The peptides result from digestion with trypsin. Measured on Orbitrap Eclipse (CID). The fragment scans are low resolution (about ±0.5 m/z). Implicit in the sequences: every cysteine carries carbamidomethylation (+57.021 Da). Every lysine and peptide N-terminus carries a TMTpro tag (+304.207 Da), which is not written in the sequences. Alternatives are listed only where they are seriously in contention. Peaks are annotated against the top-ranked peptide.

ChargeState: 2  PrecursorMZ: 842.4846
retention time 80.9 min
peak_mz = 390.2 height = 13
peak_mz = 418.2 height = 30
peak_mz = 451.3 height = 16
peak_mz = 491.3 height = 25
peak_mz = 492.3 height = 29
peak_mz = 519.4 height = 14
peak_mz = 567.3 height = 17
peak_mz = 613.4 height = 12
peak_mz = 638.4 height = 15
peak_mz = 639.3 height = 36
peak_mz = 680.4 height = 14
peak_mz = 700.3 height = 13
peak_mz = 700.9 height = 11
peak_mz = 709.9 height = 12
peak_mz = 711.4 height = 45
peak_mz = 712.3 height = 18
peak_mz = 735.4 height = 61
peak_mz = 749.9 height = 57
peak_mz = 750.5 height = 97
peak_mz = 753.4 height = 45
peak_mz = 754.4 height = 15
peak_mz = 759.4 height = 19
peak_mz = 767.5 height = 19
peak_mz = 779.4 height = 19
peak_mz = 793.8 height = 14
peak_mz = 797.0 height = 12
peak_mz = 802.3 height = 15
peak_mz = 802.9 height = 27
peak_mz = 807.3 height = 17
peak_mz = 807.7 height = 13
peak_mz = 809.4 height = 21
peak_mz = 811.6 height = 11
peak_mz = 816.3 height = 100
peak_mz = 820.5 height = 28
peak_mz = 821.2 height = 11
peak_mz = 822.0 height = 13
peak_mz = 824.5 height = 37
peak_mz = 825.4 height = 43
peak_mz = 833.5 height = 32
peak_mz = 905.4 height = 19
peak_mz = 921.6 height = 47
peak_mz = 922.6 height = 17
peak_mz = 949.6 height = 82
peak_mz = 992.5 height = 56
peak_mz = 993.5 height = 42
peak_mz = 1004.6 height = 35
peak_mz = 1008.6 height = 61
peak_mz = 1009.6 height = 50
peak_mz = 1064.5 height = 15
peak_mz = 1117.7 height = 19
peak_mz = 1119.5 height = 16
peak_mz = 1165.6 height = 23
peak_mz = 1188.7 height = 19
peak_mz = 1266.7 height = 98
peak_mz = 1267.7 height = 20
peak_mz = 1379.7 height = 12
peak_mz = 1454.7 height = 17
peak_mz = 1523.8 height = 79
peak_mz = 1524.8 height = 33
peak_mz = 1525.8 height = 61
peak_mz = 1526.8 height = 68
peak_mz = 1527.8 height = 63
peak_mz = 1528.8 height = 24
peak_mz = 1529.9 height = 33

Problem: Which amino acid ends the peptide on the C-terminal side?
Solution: The residue is arginine (R).

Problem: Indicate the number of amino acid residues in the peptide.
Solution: 13 residues long.

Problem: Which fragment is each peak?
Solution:
* 390.2 = a_1 or y_7²⁺
* 418.2 = b_1
* 491.3 = a_2
* 519.4 = b_2
* 567.3 = y_5
* 680.4 = y_6
* 735.4 = b_4
* 779.4 = y_7
* 833.5 = p-H2O²⁺
* 905.4 = b_6
* 949.6 = y_9
* 1004.6 = b_7
* 1064.5 = y_10
* 1117.7 = b_8
* 1165.6 = y_11
* 1188.7 = b_9
* 1266.7 = y_12
* 1267.7 = y_12 isotope

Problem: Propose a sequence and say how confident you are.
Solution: LTTDAVVLATGYR, high

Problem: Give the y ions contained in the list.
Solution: y5, y6, y7, y9, y10, y11 and y12.

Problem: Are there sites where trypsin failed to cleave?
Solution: There are none.

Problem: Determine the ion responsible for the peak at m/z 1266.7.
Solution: m/z: 1266.7 | Ion: y_12 | Description: the last 12 residues (TTDAVVLATGYR), charge 1+

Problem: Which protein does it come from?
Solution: L-lysine N6-monooxygenase MbtG (J4032_25965, A0ABY3WT17), residues 356 to 368; the same sequence is also encoded elsewhere (other genes: 1).